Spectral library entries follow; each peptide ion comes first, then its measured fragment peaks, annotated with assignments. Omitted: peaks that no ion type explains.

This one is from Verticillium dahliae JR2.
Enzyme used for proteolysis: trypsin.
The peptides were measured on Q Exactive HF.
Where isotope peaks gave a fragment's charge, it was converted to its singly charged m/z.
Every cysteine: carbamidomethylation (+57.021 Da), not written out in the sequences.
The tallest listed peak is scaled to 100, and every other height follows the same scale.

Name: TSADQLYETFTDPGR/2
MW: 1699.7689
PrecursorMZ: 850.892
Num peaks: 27
136.0757 7 immonium Y
159.0767 3 int. SA
161.0917 4 a2
171.0764 7 b2-H2O
175.1193 7 y1
187.0711 2 int. AD
189.0868 5 b2
242.1129 8 b3-H2O
244.0940 7 int. DQ
274.1041 2 int. SAD
312.1671 6 y3-NH3
315.1300 8 int. ADQ
329.1932 100 y3
375.1508 8 b4
444.2195 4 y4
485.1999 3 b5-H2O
486.1841 2 b5-NH3
503.2111 4 b5
545.2687 6 y5
598.2794 4 b6-H2O
616.2930 2 b6
692.3366 8 y6
793.3858 18 y7
922.4272 22 y8
1085.4888 45 y9
1198.5721 19 y10
1441.6675 3 y12
Probability: 99%

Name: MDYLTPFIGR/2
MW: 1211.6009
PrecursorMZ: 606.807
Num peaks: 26
86.0971 21 immonium L/I
104.0535 12 immonium M
120.0812 12 immonium F
136.0759 53 immonium Y
175.1192 8 y1
215.1399 3 int. LT
217.1347 2 int. PF-CO
219.0801 14 a2
232.1408 3 y2
245.1294 8 int. PF
247.0752 41 b2
249.1604 13 int. YL-CO
251.1024 10 int. DY-CO
277.1540 3 int. YL
279.0983 3 int. DY
295.1766 7 y5²⁺
410.1386 29 b3
492.2983 3 y4
572.3226 3 y5-NH3
589.3472 100 y5
672.3804 2 y6-H2O
690.3943 70 y6
785.4697 5 y7-H2O
803.4809 32 y7
966.5380 21 y8
1081.5709 14 y9
Probability: 99%

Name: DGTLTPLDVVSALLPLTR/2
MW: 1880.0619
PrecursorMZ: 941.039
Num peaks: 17
256.0919 10 b3-H2O
274.1036 15 b3
326.1689 11 int. PLD
369.1787 2 b4-H2O
470.2244 5 b5-H2O
486.3027 23 y4
488.2344 5 b5
599.3856 5 y5
712.4732 4 y6
783.5103 4 y7
870.5405 22 y8
969.6133 19 y9
1068.6685 12 y10
1183.6964 10 y11
1296.7645 3 y12
1393.8402 100 y13
1494.8710 5 y14
Probability: 99%

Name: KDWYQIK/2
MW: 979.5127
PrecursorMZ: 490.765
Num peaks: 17
84.0813 100 immonium K-NH3
86.0969 67 immonium L/I
129.1024 58 y1-H2O
130.0862 16 y1-NH3
136.0757 14 immonium Y
147.1129 25 y1
226.1190 4 b2-H2O
227.1033 15 b2-NH3
244.1295 4 b2
260.1964 10 y2
371.2300 4 y3-NH3
388.2543 5 y3
465.1766 9 int. DWY
551.3173 11 y4
737.3961 13 y5
852.4235 30 y6
980.5131 7 p
Probability: 99%

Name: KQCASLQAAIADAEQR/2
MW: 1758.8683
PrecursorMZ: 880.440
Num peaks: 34
175.1186 3 y1
232.0753 1 int. CA
239.1509 4 b2-H2O
240.1339 4 b2-NH3
257.1606 2 b2
303.1776 7 y2
417.1915 2 b3
488.2265 2 b4
503.2579 15 y4
575.2635 2 b5
618.2813 4 y5
688.3511 4 b6
689.3246 11 y6
799.3862 2 b7-NH3
802.4061 7 y7
807.3940 2 y15-H2O²⁺
816.4037 5 b7
873.4450 12 y8
887.4377 2 b8
944.4809 16 y9
958.4820 3 b9
1055.5123 2 y10-NH3
1071.5555 3 b10
1072.5402 16 y10
1142.5935 2 b11
1185.6210 8 y11
1257.6290 5 b12
1272.6533 14 y12
1343.6927 9 y13
1457.7008 1 b14
1503.7194 21 y14
1614.7688 2 y15-NH3
1631.7921 3 y15
1759.8779 100 p
Probability: 99%